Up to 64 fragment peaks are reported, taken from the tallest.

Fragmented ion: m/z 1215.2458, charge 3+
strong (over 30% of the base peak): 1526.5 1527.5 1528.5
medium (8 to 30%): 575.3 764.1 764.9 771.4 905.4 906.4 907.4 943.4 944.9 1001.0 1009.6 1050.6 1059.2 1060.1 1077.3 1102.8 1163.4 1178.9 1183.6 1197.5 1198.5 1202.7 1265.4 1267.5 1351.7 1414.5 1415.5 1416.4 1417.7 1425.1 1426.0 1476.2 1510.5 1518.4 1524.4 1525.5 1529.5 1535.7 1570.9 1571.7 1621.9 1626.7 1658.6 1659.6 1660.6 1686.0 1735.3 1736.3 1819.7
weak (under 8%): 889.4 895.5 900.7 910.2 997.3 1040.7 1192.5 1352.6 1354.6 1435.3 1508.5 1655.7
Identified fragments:
y5	575.3
y10	1202.7
y13	1527.5
y14	1626.7
y19²⁺	1102.8
y22²⁺	1267.5
b15²⁺	771.4
b18²⁺	944.9
b19²⁺	1009.6
b20²⁺	1059.2
b25²⁺	1351.7
b26²⁺	1425.1
b28²⁺	1535.7
b29²⁺	1570.9
b31²⁺	1686.0
b32²⁺	1735.3
b17-H2O²⁺	900.7
b28-H2O²⁺	1526.5
y13 13C	1528.5
Likeliest peptide: HGLVLGTESSEGWSTLYAEVPLN(deam)EMFGYATEVR
Reliability: 85%
Alternatives: something else (confidence 15%)
Modifications: deamidation on N23
Chemical formula: C163H243N39O54S
Error: -0.9 ppm
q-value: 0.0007
Protein match: Elongation factor G, mitochondrial (BEMITA_LOCUS8967, A0A9P0AGG0)
Organism: Bemisia tabaci

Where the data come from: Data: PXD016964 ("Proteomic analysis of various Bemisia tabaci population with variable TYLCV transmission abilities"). Species sampled: Bemisia tabaci. Recorded for this sample: material: whole adult insects; medium: cotton seedlings. For digestion, trypsin was used. Mass spectrometer used: LTQ Orbitrap Velos. The fragment scans are low resolution (about ±0.5 m/z).